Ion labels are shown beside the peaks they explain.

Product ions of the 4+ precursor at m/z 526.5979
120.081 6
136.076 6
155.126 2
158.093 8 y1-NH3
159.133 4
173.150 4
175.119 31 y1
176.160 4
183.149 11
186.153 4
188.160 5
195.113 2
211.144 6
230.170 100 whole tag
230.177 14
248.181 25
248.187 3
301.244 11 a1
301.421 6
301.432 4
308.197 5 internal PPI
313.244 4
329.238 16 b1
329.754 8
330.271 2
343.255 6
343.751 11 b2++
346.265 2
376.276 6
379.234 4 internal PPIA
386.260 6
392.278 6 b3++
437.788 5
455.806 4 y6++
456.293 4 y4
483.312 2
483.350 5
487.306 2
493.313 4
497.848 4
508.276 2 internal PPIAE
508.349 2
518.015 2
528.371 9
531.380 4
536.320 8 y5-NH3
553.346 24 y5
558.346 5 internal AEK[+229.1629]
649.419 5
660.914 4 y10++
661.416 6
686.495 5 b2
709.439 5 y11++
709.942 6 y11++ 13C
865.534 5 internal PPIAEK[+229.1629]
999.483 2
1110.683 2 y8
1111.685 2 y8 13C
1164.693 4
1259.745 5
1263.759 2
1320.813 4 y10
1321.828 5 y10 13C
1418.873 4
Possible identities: {"[+229.1629]-VK[+229.1629]PPIAEK[+229.1629]PPLAR": 0.99}
Formula: C90[13C]12H174N21[15N]3O22
Calculated monoisotopic mass: 2102.3548 Da
Matched intensity: 57%
Bonds covered: 8 of 12
Protein: NHS-like protein 2 (Nhsl2, B1AXH1)
Residues: 866-878
Protein's organism: Mus musculus
Precursor neutral mass: 2102.362 Da

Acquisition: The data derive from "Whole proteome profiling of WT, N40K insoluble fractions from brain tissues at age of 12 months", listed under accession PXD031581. Species sampled: Mus musculus. Recorded for this sample: run type: fraction series; material: hippocampus; time: 12 months of age; extract: RIPA-insoluble fraction (8 M urea, 2% SDS); tmt mix: wild type and N40K transgenic; fraction: 34. Peptides were generated by digestion with trypsin. Precursors were fragmented using HCD; instrument: Q Exactive HF.